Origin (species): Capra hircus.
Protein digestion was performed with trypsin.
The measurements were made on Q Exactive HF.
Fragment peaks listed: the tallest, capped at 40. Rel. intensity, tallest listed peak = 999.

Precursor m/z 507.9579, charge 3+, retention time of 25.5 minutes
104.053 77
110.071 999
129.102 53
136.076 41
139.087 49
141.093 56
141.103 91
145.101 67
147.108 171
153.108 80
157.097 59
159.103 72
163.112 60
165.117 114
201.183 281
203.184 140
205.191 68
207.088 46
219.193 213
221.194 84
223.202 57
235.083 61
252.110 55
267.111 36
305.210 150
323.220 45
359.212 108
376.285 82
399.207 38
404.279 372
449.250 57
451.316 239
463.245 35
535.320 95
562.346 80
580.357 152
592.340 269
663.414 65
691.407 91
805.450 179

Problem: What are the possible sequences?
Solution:
#1 (itraq8)-VMGVNHEK(itraq8) (prob. 0.99)

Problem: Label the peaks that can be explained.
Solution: y1 at 451.316, y2 at 580.357, y3²⁺ at 359.212, b1 at 404.279, b2 at 535.320, b3 at 592.340, b4 at 691.407, b5 at 805.450, y2-H2O at 562.346, b6-NH3²⁺ at 463.245, a1 at 376.285, a4 at 663.414, GV-CO internal at 129.102, GV internal at 157.097, NH internal at 252.110, imm(M) at 104.053, imm(H) at 110.071, intact tag at 305.210

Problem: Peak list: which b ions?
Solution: b1, b2, b3, b4 and b5.

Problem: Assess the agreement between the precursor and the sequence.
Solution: By calculation the m/z is 507.9604, which means an error of -5.0 ppm.

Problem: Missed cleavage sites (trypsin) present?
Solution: Missed sites: 0.

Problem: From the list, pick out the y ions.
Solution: y1, y2 and y3.